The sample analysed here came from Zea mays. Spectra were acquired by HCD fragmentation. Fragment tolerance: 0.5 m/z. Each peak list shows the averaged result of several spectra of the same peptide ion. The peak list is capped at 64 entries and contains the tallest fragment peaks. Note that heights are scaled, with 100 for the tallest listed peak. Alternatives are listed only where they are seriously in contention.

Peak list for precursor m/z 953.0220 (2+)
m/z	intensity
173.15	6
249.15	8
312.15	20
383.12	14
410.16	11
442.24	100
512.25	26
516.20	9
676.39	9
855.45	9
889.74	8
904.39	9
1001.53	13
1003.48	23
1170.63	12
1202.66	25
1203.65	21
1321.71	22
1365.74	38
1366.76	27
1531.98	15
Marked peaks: y4 442.24 | y9 1001.53 | y11 +SN 1202.66 | y12 +Y 1365.74 | b8 904.39 | b4-NH3 410.16 | a5 512.25 | y11 iso1 1203.65 | y12 iso1 1366.76
Possible sequences:
1) PLDTIYSNFIDALPVVK (confidence 0.90)
Calculated monoisotopic mass: 1904.0295 Da
Bonds covered: 4 of 16
Residues whose order the peaks leave open: P1-I5, S7-N8, F9-L13, P14-K17